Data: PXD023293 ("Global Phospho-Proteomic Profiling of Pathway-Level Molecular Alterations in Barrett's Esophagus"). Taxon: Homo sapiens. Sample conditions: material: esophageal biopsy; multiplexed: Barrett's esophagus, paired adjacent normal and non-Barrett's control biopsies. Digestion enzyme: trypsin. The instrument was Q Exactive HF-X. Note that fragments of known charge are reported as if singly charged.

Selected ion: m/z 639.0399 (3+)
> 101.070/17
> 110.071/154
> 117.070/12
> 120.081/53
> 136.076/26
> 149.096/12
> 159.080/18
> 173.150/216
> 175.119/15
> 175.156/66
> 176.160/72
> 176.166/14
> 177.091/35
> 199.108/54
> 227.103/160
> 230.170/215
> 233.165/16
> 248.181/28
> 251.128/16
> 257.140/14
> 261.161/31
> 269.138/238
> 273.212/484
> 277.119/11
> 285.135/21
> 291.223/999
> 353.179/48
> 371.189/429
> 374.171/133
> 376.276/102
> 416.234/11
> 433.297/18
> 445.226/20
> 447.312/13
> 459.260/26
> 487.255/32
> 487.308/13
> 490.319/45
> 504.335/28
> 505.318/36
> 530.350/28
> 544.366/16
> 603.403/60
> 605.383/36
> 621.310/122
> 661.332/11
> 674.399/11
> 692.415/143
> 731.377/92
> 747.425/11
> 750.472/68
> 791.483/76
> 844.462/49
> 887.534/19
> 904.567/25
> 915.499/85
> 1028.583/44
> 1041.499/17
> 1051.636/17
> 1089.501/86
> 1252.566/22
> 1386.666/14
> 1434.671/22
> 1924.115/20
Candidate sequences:
#1 (tmt)-DALSDLALHFLNK(tmt) (confidence 0.99)
Modified residues: a TMT 6/10/11-plex tag on the N-terminus and a TMT 6/10/11-plex tag on K13
Share of listed intensity explained: 20%
Backbone bonds with an ion: 9 of 12
Labelled peaks:
- 230.170: cleaved tag
- 110.071: immonium H
- 376.276: y1
- 731.377: b5
- 915.499: b7
- 750.472: y4
- 603.403: y3
- 120.081: immonium F
- 844.462: b6
- 490.319: y2
- 1028.583: b8
- 887.534: y5
- 416.234: b2